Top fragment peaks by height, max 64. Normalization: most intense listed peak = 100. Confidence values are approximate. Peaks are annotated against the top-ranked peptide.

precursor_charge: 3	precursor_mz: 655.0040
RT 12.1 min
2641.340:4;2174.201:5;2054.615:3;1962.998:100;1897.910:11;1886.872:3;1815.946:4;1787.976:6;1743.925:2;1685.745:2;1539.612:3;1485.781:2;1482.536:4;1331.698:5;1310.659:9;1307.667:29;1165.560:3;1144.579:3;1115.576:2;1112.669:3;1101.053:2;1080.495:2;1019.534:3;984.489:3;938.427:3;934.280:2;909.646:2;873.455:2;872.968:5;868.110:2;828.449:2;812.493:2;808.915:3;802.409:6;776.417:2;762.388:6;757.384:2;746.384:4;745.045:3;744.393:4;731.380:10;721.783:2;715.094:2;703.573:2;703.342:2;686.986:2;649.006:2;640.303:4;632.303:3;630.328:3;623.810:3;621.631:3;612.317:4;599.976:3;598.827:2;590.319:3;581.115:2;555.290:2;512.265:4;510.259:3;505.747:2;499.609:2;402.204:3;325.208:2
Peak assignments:
762.388 y7
1019.534 y9 +EK
510.259 y9^2
1331.698 y13
744.393 y15^2 +GV
808.915 y16^2 +E
872.968 y17^2 +K
632.303 b6
731.380 b7 +V
802.409 b8 +A
873.455 b9 +A
1815.946 b18
1144.579 y11-NH3
649.006 precursor-H2O^3
1962.998 precursor
Assignment: M(ox)AKEGVVAAAEKTKQGVTE
Chance of being right: 0.99
Modified residues: oxidation on M1
Formula: C82H143N23O30S
Calculated monoisotopic mass: 1962.0092 Da
Precursor error: -9.7 ppm
Matched intensity: 48%
Cleavages seen: 10 of 18
Species: Rattus norvegicus
Residues the ladder does not order: M1-A2, G5-V6, E11-K12, T13-T18

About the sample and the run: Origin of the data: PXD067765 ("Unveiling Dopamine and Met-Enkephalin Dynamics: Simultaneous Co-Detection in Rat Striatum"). Material from Rattus norvegicus was analysed. Sample conditions: material: striatal slice releasate; extract: C18 microbead capture. No protease was used to prepare these peptides. Acquisition instrument: timsTOF Pro 2.